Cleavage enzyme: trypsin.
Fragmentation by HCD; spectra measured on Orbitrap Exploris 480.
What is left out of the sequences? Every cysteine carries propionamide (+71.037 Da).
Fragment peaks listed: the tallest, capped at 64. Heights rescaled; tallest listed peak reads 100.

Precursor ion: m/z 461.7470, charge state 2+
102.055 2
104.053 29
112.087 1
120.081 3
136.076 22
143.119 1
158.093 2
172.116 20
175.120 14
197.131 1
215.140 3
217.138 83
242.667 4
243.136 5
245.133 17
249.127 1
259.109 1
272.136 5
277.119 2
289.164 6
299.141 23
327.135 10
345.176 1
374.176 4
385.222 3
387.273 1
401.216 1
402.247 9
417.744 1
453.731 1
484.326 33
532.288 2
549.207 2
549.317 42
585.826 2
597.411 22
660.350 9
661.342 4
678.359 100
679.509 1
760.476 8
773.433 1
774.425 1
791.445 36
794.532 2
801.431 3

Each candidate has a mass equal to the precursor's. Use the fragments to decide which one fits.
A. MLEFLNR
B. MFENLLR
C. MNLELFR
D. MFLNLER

The answer is MLEFLNR, option A.

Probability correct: 99%
Peak identities: 102.055 E immonium; 104.053 M immonium; 112.087 R-NH3 immonium; 120.081 F immonium; 158.093 y1-NH3; 175.120 y1; 215.140 internal LE-CO; 217.138 a2; 243.136 internal LE; 245.133 b2; 259.109 internal EF-H2O; 272.136 y2-NH3; 277.119 internal EF; 289.164 y2; 374.176 b3; 385.222 y3-NH3; 402.247 y3; 532.288 y4-NH3; 549.317 y4; 660.350 y5-H2O; 678.359 y5; 773.433 y6-H2O; 774.425 y6-NH3; 791.445 y6